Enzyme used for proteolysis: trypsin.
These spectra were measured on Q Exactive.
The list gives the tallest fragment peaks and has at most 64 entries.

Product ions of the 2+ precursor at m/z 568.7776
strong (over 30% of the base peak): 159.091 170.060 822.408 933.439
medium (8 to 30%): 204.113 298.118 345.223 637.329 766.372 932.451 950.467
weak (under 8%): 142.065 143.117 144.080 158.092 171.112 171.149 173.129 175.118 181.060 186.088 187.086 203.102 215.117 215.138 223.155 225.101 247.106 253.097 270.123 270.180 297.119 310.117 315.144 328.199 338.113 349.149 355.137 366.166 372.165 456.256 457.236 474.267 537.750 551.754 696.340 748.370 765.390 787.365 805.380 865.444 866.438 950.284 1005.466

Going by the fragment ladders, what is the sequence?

Precursor m/z 568.7776 at 2+ works out to 1135.541 Da neutral mass.

y ions, from the C-terminus, starting at water plus a proton (19.018):
y1 175.118: +156.100 = R
y3 345.223: +170.105 = possibly A + V, or G + L/I
y4 474.267: +129.044 = E
y5 637.329: +163.062 = Y
y6 765.390: +128.061 = Q
y7 822.408: +57.018 = G
y8 950.467: +128.059 = Q
Remaining mass between the last y ion and MH+: 186.08 = W

b series, read from the N-terminus, starting from a proton (1.007):
b2 315.144: +314.137 = possibly Q + W
b3 372.165: +57.021 = G

Sequence with mass gaps: WQGQYE[170.105]R.

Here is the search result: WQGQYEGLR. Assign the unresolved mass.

The gap of 170.105 is GL, calculated 170.106.
The peptide's calculated mass is 1135.541 Da.

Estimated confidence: confident
Fragment annotation:
143.117 internal GL-CO
158.092 y1-NH3+
159.091 W immonium
171.112 internal GL
175.118 y1+
186.088 internal QG
298.118 b2-NH3+
315.144 b2+
328.199 y3-NH3+
345.223 y3+
349.149 internal GQY
355.137 b3-NH3+
372.165 b3+
456.256 y4-H2O+
457.236 y4-NH3+
474.267 y4+
637.329 y5+
765.390 y6+
805.380 y7-NH3+
822.408 y7+
932.451 y8-H2O+
933.439 y8-NH3+
950.467 y8+